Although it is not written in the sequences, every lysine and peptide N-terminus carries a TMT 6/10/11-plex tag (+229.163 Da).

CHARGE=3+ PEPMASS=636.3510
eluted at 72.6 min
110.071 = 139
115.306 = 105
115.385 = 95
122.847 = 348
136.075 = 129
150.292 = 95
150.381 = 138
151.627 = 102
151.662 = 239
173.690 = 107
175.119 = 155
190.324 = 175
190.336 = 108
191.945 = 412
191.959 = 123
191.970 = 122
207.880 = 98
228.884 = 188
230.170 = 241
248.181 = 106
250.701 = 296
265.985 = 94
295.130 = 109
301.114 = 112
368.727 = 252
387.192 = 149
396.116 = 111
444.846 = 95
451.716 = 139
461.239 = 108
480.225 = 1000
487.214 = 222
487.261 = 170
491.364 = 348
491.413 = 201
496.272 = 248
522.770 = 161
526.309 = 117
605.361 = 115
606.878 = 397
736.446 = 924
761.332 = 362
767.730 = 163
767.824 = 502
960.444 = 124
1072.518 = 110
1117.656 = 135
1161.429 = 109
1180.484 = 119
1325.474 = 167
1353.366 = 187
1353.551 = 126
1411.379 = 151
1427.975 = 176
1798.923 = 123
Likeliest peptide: EHYNEGLVPLHTLR
ID confidence: 0.99
Molecular formula: C83[13C]4H136N23[15N]O24
Theoretical neutral mass: 1906.0264 Da
Matched intensity: 33%
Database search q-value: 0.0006
From protein: Small ribosomal subunit protein uS3 (rpsC, A0A0E3CPD9)
Protein positions: 165-178
Observed mass: 1906.031 Da
Order not shown by the fragments: E1-H2, Y3-N4, P9-L10, H11-L13
Peak assignments:
* 110.071 = imm(H)
* 136.075 = imm(Y)
* 175.119 = y1
* 230.170 = cleaved tag
* 301.114 = internal NEG
* 368.727 = y6++
* 387.192 = b4++
* 451.716 = b5++
* 480.225 = b6++
* 496.272 = b2
* 526.309 = y4
* 736.446 = y6
* 1072.518 = b7

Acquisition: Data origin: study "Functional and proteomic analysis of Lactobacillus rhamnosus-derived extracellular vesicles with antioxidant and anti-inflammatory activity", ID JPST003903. The specimen is from Lacticaseibacillus rhamnosus. Enzymatic digestion was performed using trypsin. Fragmentation | HCD.